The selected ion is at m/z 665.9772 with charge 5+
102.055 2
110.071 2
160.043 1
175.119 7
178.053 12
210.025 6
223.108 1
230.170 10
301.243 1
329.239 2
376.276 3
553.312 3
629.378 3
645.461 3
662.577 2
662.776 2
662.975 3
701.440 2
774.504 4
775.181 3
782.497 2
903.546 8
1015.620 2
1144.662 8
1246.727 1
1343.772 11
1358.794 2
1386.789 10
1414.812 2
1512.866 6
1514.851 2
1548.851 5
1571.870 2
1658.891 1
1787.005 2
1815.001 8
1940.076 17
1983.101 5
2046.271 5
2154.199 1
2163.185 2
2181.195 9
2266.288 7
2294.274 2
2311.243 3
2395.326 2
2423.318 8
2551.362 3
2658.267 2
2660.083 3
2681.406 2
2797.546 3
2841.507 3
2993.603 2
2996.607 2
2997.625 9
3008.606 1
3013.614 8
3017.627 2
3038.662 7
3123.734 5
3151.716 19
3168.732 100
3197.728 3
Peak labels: 175.119 = y1 +R, 645.461 = y3 +K(tmt)I, 774.504 = y4 +E, 903.546 = y5 +E, 1246.727 = y8 +TLE, 1343.772 = y9 +P, 1414.812 = y10 +A, 1940.076 = y15, 2311.243 = y18 +ELE, 2797.546 = y20 +K(tmt)E, 2997.625 = y22 +AE, 329.239 = b1 +(tmt)-V, 1015.620 = b5, 1144.662 = b6 +E, 629.378 = b7++ +L, 1386.789 = b8 +E, 1514.851 = b9 +Q, 1571.870 = b10 +G, 1658.891 = b11 +S, 1815.001 = b12 +R, 1983.101 = b14 +PA, 2181.195 = b16 +PT, 2294.274 = b17 +L, 2423.318 = b18 +E, 2681.406 = b20 +EE, 3038.662 = b21 +K(tmt), 2163.185 = b16-H2O, 301.243 = a1, 1358.794 = a8, 1787.005 = a12, 2266.288 = a17, 2395.326 = a18, 662.577 = prec-NH3^5, 102.055 = imm(E), 230.170 = cleaved tag, 662.776 = prec-NH3^5 isotope, 662.975 = prec-NH3^5 2nd isotope
Match: (tmt)-VAEK(tmt)EELEQGSRPAPTLEEEK(tmt)IR
Conf.: 0.99
Calculated mass: 3324.8498 Da; Bonds covered: 20 of 22; From protein: SH2 domain-containing protein 4A (SH2D4A, Q9H788); Measured neutral mass: 3324.850 Da

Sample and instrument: Organism(s): Homo sapiens. The sample: material: esophageal biopsy; multiplexed: Barrett's esophagus, paired adjacent normal and non-Barrett's control biopsies. Protein cleavage by trypsin. The spectra were recorded on Q Exactive HF-X. The software merged each recognised isotope cluster into one peak at charge 1.